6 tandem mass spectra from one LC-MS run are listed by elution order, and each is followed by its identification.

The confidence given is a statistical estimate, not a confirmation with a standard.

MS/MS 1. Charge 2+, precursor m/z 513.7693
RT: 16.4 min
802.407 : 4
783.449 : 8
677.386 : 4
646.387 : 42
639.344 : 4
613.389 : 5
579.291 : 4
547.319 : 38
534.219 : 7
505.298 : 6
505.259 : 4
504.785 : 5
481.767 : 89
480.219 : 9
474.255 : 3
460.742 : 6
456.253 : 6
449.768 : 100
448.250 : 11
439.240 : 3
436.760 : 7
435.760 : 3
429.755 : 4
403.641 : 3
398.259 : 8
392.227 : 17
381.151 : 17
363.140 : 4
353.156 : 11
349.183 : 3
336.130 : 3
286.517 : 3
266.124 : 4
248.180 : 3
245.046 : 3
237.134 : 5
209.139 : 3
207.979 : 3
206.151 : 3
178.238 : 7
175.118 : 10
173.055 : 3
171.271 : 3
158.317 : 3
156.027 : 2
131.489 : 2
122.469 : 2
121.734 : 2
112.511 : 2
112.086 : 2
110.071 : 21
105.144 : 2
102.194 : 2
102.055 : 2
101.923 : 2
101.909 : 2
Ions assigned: 110.071 [imm(H)], 112.086 [imm(R-NH3)], 173.055 [b2], 175.118 [y1], 266.124 [internal-GAH], 349.183 [y3], 353.156 [a4], 363.140 [b4-H2O], 381.151 [b4], 392.227 [y7(2+)], 448.250 [y4], 456.253 [y9(2+)], 480.219 [b5], 505.259 [prec-NH3(2+)], 547.319 [y5], 579.291 [b6], 646.387 [y6], 783.449 [y7]
Possible peptides: {"DGAHVVVSSR": "very strong"}

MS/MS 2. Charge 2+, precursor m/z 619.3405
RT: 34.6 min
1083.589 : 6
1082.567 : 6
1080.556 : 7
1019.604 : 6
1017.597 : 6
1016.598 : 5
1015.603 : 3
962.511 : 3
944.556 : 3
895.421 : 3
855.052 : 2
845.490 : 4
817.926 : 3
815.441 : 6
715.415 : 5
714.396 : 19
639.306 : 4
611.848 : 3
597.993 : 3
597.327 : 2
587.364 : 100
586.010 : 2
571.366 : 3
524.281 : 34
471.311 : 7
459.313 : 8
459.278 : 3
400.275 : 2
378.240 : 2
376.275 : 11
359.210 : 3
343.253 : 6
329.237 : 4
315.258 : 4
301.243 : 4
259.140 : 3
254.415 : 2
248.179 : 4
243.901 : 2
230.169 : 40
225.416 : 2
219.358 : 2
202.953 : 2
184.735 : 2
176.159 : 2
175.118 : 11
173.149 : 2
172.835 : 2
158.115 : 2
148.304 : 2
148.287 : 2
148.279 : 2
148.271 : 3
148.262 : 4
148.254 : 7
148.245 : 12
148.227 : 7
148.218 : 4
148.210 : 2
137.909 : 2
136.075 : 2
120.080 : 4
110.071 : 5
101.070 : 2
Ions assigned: 101.070 [imm(Q)], 120.080 [imm(F)], 175.118 [y1], 230.169 [intact tag], 259.140 [y2-NH3], 315.258 [a1], 343.253 [b1], 471.311 [b2], 524.281 [y4], 639.306 [y5], 714.396 [b4], 815.441 [b5], 895.421 [y7], 962.511 [b6]
Possible peptides: {"[+229.1629]-IQQN[+0.9840]TFTR": "very strong"}

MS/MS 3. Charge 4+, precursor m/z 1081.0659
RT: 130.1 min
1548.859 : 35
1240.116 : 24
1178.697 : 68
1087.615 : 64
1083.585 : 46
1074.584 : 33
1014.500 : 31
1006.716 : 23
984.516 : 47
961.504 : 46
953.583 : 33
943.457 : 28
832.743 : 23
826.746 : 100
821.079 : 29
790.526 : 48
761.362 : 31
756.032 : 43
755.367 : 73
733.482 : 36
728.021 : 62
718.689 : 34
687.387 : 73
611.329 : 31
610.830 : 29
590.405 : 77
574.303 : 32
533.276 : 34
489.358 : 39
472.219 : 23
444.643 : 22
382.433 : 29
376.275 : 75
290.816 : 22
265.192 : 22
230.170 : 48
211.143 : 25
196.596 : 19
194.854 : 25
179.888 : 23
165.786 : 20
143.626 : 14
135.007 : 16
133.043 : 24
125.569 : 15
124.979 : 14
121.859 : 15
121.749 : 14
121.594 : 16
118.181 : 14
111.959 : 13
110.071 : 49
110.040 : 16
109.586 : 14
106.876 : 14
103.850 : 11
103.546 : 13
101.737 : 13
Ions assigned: 110.071 [imm(H)], 133.043 [imm(C(cam))], 230.170 [intact tag], 376.275 [y1], 489.358 [y2], 574.303 [b4], 590.405 [y3], 610.830 [b10(2+)], 611.329 [b10(2+)+i], 687.387 [b5], 761.362 [b20(3+)], 790.526 [y5], 832.743 [b22(3+)], 943.457 [b16(2+)], 953.583 [y6], 984.516 [b8], 1083.585 [b9], 1178.697 [y9], 1240.116 [b22-NH3(2+)], 1548.859 [y12]
Possible peptides: {"[+229.1629]-SEAGLPAEVHIQDHGDGTHTITYIPLC[+57.0215]PGAYTVTIK[+229.1629] with an M+1 precursor": "strong"}

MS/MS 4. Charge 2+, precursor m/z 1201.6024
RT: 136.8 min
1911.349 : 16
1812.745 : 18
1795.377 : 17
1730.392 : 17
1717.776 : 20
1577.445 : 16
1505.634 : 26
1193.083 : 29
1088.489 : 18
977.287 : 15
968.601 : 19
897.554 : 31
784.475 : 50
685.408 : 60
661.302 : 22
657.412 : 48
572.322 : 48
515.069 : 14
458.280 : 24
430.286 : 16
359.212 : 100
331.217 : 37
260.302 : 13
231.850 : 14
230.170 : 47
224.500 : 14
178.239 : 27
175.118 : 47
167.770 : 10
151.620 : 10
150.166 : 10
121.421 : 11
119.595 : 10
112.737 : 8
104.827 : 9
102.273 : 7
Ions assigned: 175.118 [y1], 230.170 [intact tag], 331.217 [a1], 359.212 [b1], 430.286 [a2], 458.280 [b2], 572.322 [b4], 657.412 [a5], 661.302 [y5], 685.408 [b5], 784.475 [b6], 897.554 [b7], 968.601 [b8], 1088.489 [y9]
Possible peptides: {"[+229.1629]-EVGGIVLANAC[+57.0215]GPC[+57.0215]IGQWDR with an M+1 precursor": "very strong"}

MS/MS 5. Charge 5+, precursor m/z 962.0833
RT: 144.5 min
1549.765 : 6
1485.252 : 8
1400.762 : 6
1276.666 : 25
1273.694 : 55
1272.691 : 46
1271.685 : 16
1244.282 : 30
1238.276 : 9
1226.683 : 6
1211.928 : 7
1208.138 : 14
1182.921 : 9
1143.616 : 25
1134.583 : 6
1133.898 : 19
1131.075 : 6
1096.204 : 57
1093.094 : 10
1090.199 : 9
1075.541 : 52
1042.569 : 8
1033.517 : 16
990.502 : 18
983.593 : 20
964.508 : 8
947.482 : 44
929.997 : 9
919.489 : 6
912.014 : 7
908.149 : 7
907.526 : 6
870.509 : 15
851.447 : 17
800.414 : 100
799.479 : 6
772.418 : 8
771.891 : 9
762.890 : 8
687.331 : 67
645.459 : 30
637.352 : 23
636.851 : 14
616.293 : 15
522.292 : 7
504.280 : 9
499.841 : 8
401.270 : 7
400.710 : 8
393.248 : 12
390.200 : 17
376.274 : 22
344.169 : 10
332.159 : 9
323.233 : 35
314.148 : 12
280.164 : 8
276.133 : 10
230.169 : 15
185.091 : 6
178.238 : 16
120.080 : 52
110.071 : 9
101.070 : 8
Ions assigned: 101.070 [imm(Q)], 110.071 [imm(H)], 120.080 [imm(F)], 185.091 [internal-PS], 230.169 [intact tag], 276.133 [internal-FQ], 314.148 [internal-PSF-H2O], 323.233 [y3(2+)], 332.159 [internal-PSF], 376.274 [y1], 390.200 [b1], 616.293 [b3], 645.459 [y3], 687.331 [b4], 772.418 [a5], 800.414 [b5], 851.447 [y17(3+)], 908.149 [y19(3+)], 912.014 [y11(2+)], 919.489 [a6], 947.482 [b6], 990.502 [y21(3+)], 1033.517 [y22(3+)], 1042.569 [y13(2+)], 1075.541 [b7], 1093.094 [y14(2+)], 1096.204 [y24(3+)], 1133.898 [y25(3+)], 1143.616 [y15(2+)], 1182.921 [y26(3+)], 1208.138 [y16(2+)], 1211.928 [y27(3+)], 1244.282 [y28(3+)], 1276.666 [y17(2+)], 1485.252 [y21(2+)], 1549.765 [y22(2+)]
Possible peptides: {"[+229.1629]-C[+57.0215]PEALFQPSFLGMESC[+57.0215]GIHETTFNSIMK[+229.1629]C[+57.0215]DVDIRK[+229.1629] with an M+1 precursor": "very strong"}

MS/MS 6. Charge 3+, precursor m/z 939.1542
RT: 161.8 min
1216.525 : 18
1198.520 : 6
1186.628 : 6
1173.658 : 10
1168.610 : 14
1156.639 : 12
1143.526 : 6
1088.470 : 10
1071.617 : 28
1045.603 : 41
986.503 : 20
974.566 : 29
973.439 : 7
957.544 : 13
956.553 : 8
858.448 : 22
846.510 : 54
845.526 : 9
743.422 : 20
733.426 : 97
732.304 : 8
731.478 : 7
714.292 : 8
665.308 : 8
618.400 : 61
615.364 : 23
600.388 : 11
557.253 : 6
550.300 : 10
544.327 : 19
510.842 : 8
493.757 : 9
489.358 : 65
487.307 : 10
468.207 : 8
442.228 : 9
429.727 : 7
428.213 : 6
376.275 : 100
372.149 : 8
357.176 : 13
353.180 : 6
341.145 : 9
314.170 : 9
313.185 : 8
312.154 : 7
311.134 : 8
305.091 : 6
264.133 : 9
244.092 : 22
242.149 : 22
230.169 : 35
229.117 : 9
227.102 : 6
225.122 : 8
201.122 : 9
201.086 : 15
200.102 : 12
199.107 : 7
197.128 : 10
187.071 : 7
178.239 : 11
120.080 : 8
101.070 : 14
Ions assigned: 101.070 [imm(Q)], 187.071 [internal-GE], 200.102 [internal-QA], 201.086 [internal-AE], 201.122 [a2], 229.117 [b2], 230.169 [intact tag], 242.149 [internal-LQ], 244.092 [internal-QD], 313.185 [internal-QIA], 314.170 [internal-IAE], 357.176 [internal-DLQ], 372.149 [internal-QDQ], 376.275 [y1], 428.213 [internal-DQIA], 442.228 [internal-QIAE], 489.358 [y2], 600.388 [y3-H2O], 618.400 [y3], 714.292 [b7-H2O], 732.304 [b7], 733.426 [y4], 846.510 [y5], 956.553 [y6-H2O], 957.544 [y6-NH3], 973.439 [b9], 974.566 [y6], 1045.603 [y7], 1088.470 [b10], 1156.639 [y8-NH3], 1173.658 [y8], 1198.520 [b11-H2O], 1216.525 [b11]
Possible peptides: {"LDGETTDLQDQIAELQAQIDELK[+229.1629]": "very strong"}

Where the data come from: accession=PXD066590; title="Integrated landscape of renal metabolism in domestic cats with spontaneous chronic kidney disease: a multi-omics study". Species of origin: Felis catus. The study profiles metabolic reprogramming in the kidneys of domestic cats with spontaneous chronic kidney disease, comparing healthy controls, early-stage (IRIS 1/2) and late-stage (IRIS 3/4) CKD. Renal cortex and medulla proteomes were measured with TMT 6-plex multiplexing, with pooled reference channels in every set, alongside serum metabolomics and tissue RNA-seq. Experimental condition: material: kidney cortex. The proteins underwent trypsin digestion. Instrument for these spectra: Orbitrap Fusion Lumos.